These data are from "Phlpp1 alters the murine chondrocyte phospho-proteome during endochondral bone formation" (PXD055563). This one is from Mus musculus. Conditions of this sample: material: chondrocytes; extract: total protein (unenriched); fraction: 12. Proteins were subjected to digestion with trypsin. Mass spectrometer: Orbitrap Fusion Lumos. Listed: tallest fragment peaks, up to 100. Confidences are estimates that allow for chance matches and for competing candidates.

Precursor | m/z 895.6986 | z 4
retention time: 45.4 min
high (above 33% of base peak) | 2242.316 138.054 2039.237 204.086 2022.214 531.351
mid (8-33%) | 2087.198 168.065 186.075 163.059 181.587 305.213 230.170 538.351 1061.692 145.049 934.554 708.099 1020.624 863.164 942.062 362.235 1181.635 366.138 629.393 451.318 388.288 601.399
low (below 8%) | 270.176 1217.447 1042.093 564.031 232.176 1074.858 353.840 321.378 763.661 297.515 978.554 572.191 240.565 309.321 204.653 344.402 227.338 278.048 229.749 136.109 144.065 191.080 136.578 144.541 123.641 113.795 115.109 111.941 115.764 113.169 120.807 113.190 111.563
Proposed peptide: [TMTpro]-GPGIK[TMTpro]PN[Glycan:HexNAc2Hex7]QTSK[TMTpro] - fairly high
Modified residues: a TMTpro tag on the N-terminus, a TMTpro tag on K5, an N-glycan of composition HexNAc2Hex7 on N7 and a TMTpro tag on K11
Molecular formula: C130[13C]21H254N20[15N]6O70
Calculated mass: 3578.7642 Da
Matched intensity: 56%
Neutral mass: 3578.765 Da
Interpreted peaks: 451.318 y1, 538.351 y2, 978.554 y6, 362.235 b1, 629.393 b4, 1061.692 b5, 531.351 b5 2+, 601.399 a4, 138.054 HexNAc fragment oxonium, 144.065 HexNAc fragment oxonium, 168.065 HexNAc-2H2O oxonium, 186.075 HexNAc-H2O oxonium, 204.086 HexNAc oxonium, 366.138 HexHexNAc oxonium, 2039.237 Y0, 2242.316 Y1, 305.213 whole tag